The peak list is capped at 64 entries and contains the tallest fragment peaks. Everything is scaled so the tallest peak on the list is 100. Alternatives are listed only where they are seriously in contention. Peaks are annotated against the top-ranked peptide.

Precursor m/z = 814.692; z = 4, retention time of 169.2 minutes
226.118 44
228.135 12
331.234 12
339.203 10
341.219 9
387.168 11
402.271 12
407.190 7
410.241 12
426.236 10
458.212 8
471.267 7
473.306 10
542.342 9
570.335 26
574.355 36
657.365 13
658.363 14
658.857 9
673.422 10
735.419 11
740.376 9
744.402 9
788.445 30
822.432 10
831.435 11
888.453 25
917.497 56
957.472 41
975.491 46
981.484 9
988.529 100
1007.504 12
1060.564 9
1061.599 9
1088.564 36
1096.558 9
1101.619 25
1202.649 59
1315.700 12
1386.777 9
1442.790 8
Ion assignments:
331.234	y3
402.271	y4
473.306	y5
574.355	y6
673.422	y7
788.445	y8
917.497	y9
988.529	y10
1101.619	y11
1202.649	y12
1386.777	y14
471.267	b4
570.335	b5
657.365	b6
744.402	b7
831.435	b8
888.453	b9
975.491	b10
1088.564	b11
1315.700	b13
658.363	b13^2
957.472	b10-H2O
542.342	a5
226.118	internal PQ
228.135	internal IN
339.203	internal PQL
341.219	internal INL
410.241	internal PQLA
426.236	internal SPQL
Matches: {"RLSNVSSSGSINLLESPQLATLAEDVTAALAK": "near certain, 99%"}
Mods: none
Calculated monoisotopic mass: 3254.7358 Da
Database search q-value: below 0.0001
From protein: Microtubule-associated protein 2 (Map2, P20357)
Residues: 1794-1825
Organism: Mus musculus
Neutral mass: 3254.739 Da

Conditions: The sample under study is from Mus musculus. Sample details: material: whole brain lysate immunoprecipitate; treatment: anti-Gαo IP, GTPγS; dose: 100 µM nucleotide; extract: gel plug in-gel tryptic digest. Peptides were generated by digestion with trypsin. What were the spectra measured on? Q Exactive Plus.